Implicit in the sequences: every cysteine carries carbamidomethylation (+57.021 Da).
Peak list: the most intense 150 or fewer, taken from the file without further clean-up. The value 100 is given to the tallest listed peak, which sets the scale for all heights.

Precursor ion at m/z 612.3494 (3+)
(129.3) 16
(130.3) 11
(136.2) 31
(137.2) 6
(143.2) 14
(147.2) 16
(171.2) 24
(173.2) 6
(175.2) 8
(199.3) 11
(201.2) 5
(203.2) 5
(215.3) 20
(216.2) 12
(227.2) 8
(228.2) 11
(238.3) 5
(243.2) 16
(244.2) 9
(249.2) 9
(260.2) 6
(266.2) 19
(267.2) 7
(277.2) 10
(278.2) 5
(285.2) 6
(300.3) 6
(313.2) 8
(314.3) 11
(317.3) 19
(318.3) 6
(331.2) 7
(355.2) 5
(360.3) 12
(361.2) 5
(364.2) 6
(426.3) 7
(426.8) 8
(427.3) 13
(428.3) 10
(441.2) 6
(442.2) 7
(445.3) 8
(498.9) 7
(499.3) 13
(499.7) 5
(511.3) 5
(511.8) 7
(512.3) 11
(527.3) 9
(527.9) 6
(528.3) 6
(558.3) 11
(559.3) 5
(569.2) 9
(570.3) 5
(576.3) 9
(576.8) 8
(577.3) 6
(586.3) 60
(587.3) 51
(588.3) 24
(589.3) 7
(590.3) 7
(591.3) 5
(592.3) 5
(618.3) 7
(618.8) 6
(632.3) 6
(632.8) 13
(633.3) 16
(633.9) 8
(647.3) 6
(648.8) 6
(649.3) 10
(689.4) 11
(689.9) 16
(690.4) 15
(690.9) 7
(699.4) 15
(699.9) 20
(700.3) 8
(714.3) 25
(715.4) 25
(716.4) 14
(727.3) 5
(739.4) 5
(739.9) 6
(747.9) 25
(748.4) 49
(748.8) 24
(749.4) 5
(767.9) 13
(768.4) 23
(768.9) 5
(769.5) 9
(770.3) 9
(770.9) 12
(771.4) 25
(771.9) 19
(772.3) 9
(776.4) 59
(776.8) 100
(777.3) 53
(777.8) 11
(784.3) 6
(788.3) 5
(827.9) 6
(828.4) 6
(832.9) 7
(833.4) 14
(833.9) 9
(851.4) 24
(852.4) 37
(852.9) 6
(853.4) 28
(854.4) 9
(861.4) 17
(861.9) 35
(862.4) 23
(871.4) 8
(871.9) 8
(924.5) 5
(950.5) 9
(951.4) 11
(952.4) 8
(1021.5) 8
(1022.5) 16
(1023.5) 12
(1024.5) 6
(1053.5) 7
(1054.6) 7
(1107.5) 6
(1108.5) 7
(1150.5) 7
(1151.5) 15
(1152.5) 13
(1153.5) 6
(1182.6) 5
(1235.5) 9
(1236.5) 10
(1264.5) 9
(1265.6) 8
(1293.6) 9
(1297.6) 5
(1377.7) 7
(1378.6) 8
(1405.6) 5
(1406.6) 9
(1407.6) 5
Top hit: LGLGPTNEERPILQGLK, probability 99%
Mods: none
Formula: C81H139N23O25
Precursor error: -2.7 ppm
Bonds covered: 15 of 16
Measured neutral mass: 1834.026 Da
Assigned peaks:
143.2 a(2)
147.2 y(1)
171.2 b(2)
243.2 y(2)-NH3
260.2 y(2)
266.2 b(3)-H2O
300.3 y(3)-NH3
317.3 y(3)
427.3 y(4)-H2O or y(11)-H2O³⁺
445.3 y(4)
499.3 y(13)³⁺
527.3 y(9)²⁺
558.3 y(5)
559.3 y(5) 13C
649.3 y(11)²⁺
699.9 y(12)²⁺
748.4 y(13)²⁺
768.4 y(7)
776.8 y(14)²⁺
833.4 y(15)²⁺
861.9 y(16)²⁺
924.5 y(8)
1182.6 y(10)

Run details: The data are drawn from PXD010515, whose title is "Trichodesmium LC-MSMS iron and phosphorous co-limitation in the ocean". The biological source of the sample is Trichodesmium erythraeum IMS101. Enzyme: trypsin. Data were collected on Orbitrap Fusion. Expect fragment mass errors of up to 0.5 m/z.